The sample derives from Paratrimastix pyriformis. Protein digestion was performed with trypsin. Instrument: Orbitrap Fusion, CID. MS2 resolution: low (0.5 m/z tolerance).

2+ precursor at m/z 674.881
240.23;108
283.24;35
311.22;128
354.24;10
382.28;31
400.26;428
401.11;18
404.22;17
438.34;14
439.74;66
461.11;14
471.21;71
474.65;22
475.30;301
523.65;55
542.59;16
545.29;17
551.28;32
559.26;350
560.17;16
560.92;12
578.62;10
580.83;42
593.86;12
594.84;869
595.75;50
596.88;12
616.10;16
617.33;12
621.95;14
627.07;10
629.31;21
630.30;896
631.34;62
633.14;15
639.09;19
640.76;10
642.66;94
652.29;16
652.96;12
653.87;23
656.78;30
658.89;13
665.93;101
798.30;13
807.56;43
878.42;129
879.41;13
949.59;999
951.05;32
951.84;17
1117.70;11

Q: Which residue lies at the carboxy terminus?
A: A, that is, alanine.

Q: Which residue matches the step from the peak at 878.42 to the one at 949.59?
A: The gap amounts to 71.17; the matching residue is alanine (A) at residue mass 71.04.

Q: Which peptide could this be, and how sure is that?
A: {"[TMT6plex]-AHLQQAAPAAAA": "99%"}

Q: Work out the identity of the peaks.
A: 949.59 -> b7+, 630.30 -> b11++, 594.84 -> b10++, 400.26 -> y5+, 559.26 -> b9++, 475.30 -> b7++, 878.42 -> b6+, 665.93 -> prec-H2O++, 471.21 -> y6+, 439.74 -> b6++, 807.56 -> b5+, 551.28 -> b3+, 382.28 -> y5-H2O+, 401.11 -> y5+ 13C, 879.41 -> b6+ 13C

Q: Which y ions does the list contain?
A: y5 and y6.

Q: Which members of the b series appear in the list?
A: b3, b5, b6, b7, b9, b10 and b11.